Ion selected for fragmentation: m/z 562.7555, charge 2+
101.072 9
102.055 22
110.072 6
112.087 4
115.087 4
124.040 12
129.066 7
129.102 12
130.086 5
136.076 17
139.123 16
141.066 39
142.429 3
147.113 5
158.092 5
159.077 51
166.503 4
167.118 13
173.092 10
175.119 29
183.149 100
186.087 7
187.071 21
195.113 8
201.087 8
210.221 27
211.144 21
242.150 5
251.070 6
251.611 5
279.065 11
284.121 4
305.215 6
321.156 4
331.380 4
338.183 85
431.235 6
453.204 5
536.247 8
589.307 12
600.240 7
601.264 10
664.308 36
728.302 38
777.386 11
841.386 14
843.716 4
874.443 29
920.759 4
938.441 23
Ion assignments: Imm-Q (101.07); Imm-E (102.06); Imm-R-NH3 (112.09); Imm-Y (136.08); y1-NH3+ (158.09); a2+ (159.08); y1+ (175.12); b2+ (187.07); b3+ (284.12); y2-NH3+ (321.16); y2+ (338.18); y3+ (453.20); y4-CH4SO+ (536.25); y4+ (600.24); internal PIQM(ox)D (601.26); y5-CH4SO+ (664.31); y5+ (728.30); y6-CH4SO+ (777.39); y6+ (841.39); y7-CH4SO+ (874.44); y7+ (938.44)
Top candidate: GEPIQM(ox)DYR - 0.99
Theoretical neutral mass: 1123.4968 Da | Precursor mass error: -0.3 ppm | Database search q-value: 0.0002 | Protein match: ABC transporter substrate-binding protein (ttg2D, Q0K680) | Neutral mass: 1123.496 Da | Order taken from the database: G1-E2

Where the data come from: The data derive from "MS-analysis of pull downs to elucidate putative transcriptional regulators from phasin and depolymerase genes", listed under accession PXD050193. Sample species: Cupriavidus necator H16. Conditions of this sample: strain: Re2058/pCB113 (derived from H16); material: promoter pull-down eluate from crude protein extract; medium: mineral salts medium with canola oil and urea; treatment: promoter DNA pull-down. Enzyme used for proteolysis: trypsin. Instrument | Q Exactive HF. Processing: isotope clusters collapsed and converted to charge 1; other peaks left as measured.